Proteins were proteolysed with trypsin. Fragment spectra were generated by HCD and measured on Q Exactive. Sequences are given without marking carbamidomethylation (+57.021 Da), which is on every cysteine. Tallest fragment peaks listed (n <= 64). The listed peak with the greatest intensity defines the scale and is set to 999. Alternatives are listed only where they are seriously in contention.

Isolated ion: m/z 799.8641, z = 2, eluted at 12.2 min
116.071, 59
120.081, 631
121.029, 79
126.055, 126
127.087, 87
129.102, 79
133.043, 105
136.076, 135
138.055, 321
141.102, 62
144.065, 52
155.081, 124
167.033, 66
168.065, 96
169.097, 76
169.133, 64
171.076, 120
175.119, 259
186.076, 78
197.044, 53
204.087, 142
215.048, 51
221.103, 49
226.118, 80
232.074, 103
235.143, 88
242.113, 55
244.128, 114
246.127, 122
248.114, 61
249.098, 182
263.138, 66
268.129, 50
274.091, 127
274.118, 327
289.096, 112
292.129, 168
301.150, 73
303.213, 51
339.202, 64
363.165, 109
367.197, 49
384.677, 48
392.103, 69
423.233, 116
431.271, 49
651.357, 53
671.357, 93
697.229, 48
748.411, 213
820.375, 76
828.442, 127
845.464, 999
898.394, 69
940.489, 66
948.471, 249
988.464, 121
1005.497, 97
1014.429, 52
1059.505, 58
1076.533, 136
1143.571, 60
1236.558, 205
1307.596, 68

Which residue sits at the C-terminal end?
Arginine, symbol R.

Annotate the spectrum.
175.119 is y1, 303.213 is y2, 431.271 is y3, 651.357 is y5, 748.411 is y6, 845.464 is y7, 423.233 is y7^2, 1005.497 is y8, 828.442 is y7-17, 988.464 is y8-17, 120.081 is imm. F, 133.043 is imm. C(cam), 136.076 is imm. Y

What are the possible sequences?
  SFACQCPPGYQKR (very high)

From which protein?
EGF-containing fibulin-like extracellular matrix protein 1 (EFEMP1, Q12805), residues 196 to 208.

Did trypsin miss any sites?
1 altogether: after K12.

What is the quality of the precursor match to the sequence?
Error in ppm: +0.4 (calculated m/z 799.8638).